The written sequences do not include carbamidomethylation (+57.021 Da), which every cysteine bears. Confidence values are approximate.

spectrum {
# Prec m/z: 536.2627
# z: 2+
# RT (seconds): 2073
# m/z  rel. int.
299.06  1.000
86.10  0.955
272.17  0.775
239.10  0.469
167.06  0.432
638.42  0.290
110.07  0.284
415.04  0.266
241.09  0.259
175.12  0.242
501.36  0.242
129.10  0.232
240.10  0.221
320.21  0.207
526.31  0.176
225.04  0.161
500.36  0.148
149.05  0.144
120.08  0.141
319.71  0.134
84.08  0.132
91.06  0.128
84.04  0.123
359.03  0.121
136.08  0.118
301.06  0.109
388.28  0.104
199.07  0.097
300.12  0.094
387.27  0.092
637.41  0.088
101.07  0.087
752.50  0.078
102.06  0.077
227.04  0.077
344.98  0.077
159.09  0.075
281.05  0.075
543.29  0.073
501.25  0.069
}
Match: LGDGWVGDPR - strong, 90%
PTMs: none
Elemental formula: C47H70N14O15
Calculated monoisotopic mass: 1070.5145 Da
Precursor mass error: -3.4 ppm
Explained intensity: 24%
Bond coverage: 3 of 9
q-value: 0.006
Annotated peaks: 86.10 [imm(L/I)]; 159.09 [imm(W)]; 175.12 [y_1]; 272.17 [y_2]; 543.29 [y_5]

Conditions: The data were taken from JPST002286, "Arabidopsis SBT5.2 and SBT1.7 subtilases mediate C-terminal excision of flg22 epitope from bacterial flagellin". Sample details: organism: Arabidopsis thaliana; strain: Columbia; material: submerged culture medium; genotype: wild type; medium: B5 liquid medium with 1% sucrose; extract: Lys-C/trypsin digest. Enzyme: trypsin. MS/MS on Q Exactive, fragmentation by HCD.